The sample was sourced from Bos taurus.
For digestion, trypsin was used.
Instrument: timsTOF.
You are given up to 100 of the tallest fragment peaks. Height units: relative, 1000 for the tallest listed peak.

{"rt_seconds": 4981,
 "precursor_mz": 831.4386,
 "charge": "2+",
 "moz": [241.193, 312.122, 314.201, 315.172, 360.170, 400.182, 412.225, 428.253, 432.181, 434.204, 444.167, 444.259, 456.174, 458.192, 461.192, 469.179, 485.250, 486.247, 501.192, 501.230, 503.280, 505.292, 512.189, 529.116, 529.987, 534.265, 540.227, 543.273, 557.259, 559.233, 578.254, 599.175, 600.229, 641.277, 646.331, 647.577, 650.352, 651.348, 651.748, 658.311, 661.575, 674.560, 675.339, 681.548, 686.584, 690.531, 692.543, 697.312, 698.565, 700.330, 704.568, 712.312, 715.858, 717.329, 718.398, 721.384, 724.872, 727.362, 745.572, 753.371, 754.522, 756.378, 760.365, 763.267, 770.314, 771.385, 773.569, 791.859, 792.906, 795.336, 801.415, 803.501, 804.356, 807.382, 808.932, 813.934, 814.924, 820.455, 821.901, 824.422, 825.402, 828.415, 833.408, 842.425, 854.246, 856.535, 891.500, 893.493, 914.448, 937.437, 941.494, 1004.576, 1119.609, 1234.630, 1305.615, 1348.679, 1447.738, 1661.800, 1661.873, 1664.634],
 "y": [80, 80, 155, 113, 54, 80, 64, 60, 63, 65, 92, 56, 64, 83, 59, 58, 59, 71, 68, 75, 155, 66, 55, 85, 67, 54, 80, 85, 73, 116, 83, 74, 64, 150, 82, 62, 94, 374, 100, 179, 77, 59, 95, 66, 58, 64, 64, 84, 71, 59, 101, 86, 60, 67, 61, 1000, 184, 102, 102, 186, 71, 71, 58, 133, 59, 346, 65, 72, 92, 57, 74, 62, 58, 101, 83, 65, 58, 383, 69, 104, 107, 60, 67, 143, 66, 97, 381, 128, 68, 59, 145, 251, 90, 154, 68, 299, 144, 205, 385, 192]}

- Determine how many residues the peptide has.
  Its length is 15 residues.

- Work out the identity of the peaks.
  428.253,b4
486.247,y4-NH3
503.280,y4
543.273,b5
641.277,b6-NH3
650.352,y5
658.311,b6
715.858,y13-NH3^2+
721.384,y6
753.371,b7-H2O
771.385,b7
820.455,y7
824.422,b8-H2O
825.402,b8-NH3
842.425,b8
891.500,y8
941.494,b9
1004.576,y9
1119.609,y10
1234.630,y11
1348.679,y12
1447.738,y13
1661.873,parent

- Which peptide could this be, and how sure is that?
  TIVNDDLAVAFNELK (confident, 99%)

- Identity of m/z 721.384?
  The ion observed at m/z 721.384 is y6. It represents the last 6 residues (AFNELK), charge 1+.